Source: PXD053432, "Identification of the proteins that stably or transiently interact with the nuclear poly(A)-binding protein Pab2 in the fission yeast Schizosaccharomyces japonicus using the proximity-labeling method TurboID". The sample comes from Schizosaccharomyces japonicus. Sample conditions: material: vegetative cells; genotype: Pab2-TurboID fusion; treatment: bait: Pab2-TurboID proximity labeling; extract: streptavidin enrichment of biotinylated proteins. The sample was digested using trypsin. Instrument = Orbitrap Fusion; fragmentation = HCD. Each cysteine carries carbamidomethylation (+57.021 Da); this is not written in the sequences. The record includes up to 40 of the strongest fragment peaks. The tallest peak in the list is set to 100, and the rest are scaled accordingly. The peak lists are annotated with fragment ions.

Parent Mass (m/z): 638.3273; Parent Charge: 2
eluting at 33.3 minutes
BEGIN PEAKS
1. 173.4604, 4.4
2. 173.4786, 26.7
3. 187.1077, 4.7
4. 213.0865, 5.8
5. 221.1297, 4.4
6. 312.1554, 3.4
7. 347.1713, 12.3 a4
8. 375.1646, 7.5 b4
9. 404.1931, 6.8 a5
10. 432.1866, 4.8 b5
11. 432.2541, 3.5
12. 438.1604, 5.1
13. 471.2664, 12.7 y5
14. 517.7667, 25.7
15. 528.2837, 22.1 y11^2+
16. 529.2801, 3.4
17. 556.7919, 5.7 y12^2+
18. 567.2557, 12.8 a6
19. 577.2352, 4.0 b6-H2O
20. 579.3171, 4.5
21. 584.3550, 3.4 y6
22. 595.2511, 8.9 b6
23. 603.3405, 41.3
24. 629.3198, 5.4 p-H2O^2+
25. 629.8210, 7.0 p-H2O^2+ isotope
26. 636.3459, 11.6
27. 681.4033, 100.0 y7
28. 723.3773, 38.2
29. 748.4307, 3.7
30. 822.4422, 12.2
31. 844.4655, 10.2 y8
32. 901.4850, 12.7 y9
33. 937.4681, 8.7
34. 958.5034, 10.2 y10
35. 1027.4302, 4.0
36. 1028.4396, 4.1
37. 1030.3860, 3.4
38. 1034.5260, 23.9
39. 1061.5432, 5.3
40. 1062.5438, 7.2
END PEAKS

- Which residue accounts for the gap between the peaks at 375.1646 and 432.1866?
  The interval measures 57.0220 and matches glycine (G), residue mass 57.0215.

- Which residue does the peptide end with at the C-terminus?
  Arginine, i.e. R.

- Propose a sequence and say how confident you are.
  YGPGGYPLPAGAR
Estimated confidence: firm, 99%
Also possible: none close

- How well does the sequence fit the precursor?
  The error is -0.6 ppm, given a calculated m/z of 638.3277.

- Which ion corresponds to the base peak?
  Ion y7 is the peak at m/z 681.4033: the last 7 residues (PLPAGAR), charge 1+.